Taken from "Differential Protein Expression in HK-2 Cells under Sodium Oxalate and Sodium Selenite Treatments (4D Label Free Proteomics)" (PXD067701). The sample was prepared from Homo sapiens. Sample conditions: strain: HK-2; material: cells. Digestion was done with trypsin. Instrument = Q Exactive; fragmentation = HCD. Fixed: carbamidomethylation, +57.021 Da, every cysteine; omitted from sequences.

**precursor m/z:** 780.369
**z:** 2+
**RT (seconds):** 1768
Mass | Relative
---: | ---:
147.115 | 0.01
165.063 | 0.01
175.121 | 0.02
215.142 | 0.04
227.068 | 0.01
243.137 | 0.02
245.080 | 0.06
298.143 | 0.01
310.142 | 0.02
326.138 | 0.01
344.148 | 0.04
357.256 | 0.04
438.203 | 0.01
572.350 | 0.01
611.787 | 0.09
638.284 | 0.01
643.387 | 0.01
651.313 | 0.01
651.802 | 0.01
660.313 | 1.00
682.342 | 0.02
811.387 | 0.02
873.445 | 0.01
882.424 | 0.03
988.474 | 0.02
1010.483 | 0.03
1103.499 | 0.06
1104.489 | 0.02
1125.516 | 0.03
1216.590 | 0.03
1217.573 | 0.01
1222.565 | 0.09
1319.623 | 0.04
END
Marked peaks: y1 147.115, b2-18 227.068, b2 245.080, b3-18 326.138, b3 344.148, y3 357.256, y6 572.350, y7 643.387, y9 873.445, y10 988.474, y11 1103.499, y12 1216.590
Putative peptide: EDVLDDDDAGSAPLK - 0.99
Modifications: none; Intensity explained: 17%; Backbone bonds with an ion: 9 of 14; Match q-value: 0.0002; Residues whose order the peaks leave open: E1-D2, G10-A12, P13-L14